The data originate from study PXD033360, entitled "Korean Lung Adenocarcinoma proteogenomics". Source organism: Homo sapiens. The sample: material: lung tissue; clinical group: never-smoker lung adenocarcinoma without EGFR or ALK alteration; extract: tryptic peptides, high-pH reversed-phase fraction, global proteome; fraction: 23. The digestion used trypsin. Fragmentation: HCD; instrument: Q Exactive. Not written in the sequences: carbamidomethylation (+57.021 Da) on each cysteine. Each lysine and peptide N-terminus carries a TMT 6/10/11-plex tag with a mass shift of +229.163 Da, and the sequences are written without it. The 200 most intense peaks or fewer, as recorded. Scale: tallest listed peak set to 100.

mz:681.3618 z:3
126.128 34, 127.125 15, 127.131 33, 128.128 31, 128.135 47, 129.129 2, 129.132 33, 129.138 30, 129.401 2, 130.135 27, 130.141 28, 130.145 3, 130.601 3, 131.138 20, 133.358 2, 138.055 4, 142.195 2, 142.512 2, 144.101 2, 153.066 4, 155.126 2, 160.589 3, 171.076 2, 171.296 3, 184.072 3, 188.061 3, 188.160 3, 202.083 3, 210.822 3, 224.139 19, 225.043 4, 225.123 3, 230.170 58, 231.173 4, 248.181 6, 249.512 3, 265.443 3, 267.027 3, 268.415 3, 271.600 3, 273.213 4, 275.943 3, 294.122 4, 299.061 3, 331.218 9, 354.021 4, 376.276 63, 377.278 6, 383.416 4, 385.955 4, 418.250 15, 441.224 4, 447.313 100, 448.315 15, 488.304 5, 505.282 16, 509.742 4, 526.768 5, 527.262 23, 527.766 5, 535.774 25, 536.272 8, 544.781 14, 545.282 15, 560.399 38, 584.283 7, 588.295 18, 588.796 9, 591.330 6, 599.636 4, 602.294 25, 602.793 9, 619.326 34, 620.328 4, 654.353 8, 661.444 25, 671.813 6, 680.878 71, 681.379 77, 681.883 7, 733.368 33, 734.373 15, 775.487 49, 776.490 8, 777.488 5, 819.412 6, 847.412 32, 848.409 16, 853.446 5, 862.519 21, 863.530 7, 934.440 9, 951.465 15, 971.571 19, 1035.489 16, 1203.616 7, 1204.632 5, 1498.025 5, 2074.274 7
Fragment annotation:
126.128  reporter
127.125  reporter
127.131  reporter
128.128  reporter
128.135  reporter
129.129  reporter
129.132  reporter
129.138  reporter
130.135  reporter
130.141  reporter
130.145  reporter
131.138  reporter
184.072  int(SN-H2O)
202.083  int(SN)
230.170  intact tag
231.173  intact tag 13C
331.218  b1
376.276  y1
377.278  y1 13C
418.250  b2
447.313  y2
448.315  y2 13C
505.282  b3
560.399  y3
591.330  a4
602.294  b4-NH3
619.326  b4
620.328  b4 13C
661.444  y4
733.368  b5
734.373  b5 13C
775.487  y5
776.490  y5 13C
777.488  y5 13C2
819.412  a6
847.412  b6
848.409  b6 13C
862.519  y6
863.530  y6 13C
934.440  b7
Top candidate: TSSNNNSM[Oxidation]VSNTLAK (fairly high, 90%)
PTMs: oxidation on M8 | Calculated mass: 2041.0516 Da | Intensity explained: 64% | Backbone bonds with an ion: 13 of 14 | Observed mass: 2041.064 Da | Order not shown by the fragments: M8-V9